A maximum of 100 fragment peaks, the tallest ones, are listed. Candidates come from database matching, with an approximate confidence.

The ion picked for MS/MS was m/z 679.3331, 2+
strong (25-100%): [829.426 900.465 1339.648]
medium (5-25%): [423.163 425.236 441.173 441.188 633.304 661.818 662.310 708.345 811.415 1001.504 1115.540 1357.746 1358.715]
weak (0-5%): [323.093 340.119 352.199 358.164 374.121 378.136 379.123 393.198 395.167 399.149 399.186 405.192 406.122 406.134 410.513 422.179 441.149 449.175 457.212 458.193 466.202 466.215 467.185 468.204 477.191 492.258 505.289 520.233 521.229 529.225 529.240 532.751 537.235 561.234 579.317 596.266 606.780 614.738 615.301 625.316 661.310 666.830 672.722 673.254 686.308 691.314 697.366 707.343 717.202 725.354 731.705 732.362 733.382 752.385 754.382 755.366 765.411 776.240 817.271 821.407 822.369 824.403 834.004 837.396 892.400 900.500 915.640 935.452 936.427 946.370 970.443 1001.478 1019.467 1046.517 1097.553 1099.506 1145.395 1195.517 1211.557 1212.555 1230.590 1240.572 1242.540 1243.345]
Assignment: QNNTAPVIDEEK (confidence 99%)
Modified residues: none | Molecular formula: C56H92N16O23 | Precursor error: -0.4 ppm | Bond coverage: 10 of 11 | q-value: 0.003 | Protein match: Cylicin-2 (Cylc2, A0A571BEE2) | Residues: 55-66 | Species: Mus musculus | Order not shown by the fragments: none
Labelled peaks:
405.192	y(3)
520.233	y(4)
633.304	y(5)
732.362	y(6)
829.426	y(7)
900.465	y(8)
1001.504	y(9)
1115.540	y(10)
615.301	y(11)(2+)
458.193	b(4)
529.240	b(5)
725.354	b(7)
1211.557	b(11)
811.415	y(7)-18
492.258	y(9)-18(2+)
1097.553	y(10)-18
1212.555	y(11)-17
606.780	y(11)-17(2+)
340.119	b(3)-17
441.173	b(4)-17
707.343	b(7)-18
708.345	b(7)-17
821.407	b(8)-17
935.452	b(9)-18
936.427	b(9)-17
425.236	int. PVID

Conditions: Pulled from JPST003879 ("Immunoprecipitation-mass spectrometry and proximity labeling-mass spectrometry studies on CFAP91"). Sample from Mus musculus. Recorded for this sample: method: nanoLC-MS/MS, timsTOF Pro. Protease used: trypsin.